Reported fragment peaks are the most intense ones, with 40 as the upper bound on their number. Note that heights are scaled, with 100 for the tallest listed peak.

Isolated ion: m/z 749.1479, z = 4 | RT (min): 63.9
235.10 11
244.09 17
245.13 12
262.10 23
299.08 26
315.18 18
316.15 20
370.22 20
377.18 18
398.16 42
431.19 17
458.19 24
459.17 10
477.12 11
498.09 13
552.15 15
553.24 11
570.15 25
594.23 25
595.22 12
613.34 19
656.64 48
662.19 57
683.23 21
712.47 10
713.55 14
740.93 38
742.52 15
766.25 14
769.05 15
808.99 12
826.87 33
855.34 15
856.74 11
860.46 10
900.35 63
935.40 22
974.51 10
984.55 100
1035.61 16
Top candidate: TAPSNVPVFNPAFDITPHDLISGIITEK
Confidence in the match: fairly high
Next best: none
Modifications: none
Formula: C137H213N33O42
Intensity explained: 38%
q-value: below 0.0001
Order not shown by the fragments: T1-V6, P7-V8, F9-N10, P11-A12, H18-L20, I21-I25, T26-K28
Fragment matches: y3+ 377.18; b6+ 570.15; y11++ 613.34; y18+++ 656.64; y12++ 662.19; y13++ 712.47; b8+ 766.25; y14++ 769.05; y22+++ 808.99; y15++ 826.87; y8+ 860.46; y16++ 900.35; y17++ or y26-H2O+++ 935.40

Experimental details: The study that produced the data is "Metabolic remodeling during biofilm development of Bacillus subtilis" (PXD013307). Sampled organism(s): Bacillus subtilis subsp. subtilis NCIB 3610 = ATCC 6051 = DSM 10. Experimental condition: strain: NCIB 3610; material: pellicle biofilm cells; time: 32 h. The proteins underwent trypsin digestion. Frag. method: HCD. Fragments were measured at unit resolution, so match them within 0.5 m/z.